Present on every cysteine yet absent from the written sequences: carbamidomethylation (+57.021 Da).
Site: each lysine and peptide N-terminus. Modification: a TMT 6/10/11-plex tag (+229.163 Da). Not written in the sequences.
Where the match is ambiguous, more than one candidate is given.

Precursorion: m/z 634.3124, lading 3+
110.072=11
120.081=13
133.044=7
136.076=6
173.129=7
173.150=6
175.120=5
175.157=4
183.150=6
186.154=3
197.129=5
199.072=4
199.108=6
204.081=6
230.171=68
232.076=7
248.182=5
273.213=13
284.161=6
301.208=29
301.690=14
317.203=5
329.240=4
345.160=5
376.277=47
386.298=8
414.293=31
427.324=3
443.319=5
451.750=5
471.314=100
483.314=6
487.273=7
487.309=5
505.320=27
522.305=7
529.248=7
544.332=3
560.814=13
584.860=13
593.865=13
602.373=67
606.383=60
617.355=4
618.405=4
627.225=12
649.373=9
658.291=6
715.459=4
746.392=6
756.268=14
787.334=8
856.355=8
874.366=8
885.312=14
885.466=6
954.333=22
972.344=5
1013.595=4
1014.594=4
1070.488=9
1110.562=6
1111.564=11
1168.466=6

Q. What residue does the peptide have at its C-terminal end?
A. Lysine, i.e. K.

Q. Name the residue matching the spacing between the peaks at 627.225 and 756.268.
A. The match is glutamate (E): gap 129.043, residue mass 129.043.

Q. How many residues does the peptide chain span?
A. Peptide length = 12 residues.

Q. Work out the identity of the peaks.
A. {"230.171": "intact tag", "602.373": "y3", "376.277": "y1", "505.320": "y2", "954.333": "b6-H2O", "885.312": "b5", "756.268": "b4", "301.690": "y3^2", "627.225": "b3", "787.334": "b5-H3PO4", "874.366": "b6-H3PO4", "529.248": "b3-H3PO4", "658.291": "b4-H3PO4", "1168.466": "b8-H2O", "972.344": "b6", "487.309": "y2-H2O", "715.459": "y4"}

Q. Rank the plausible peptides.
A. S[+79.9663]DDEESLTLPEK, probability 99%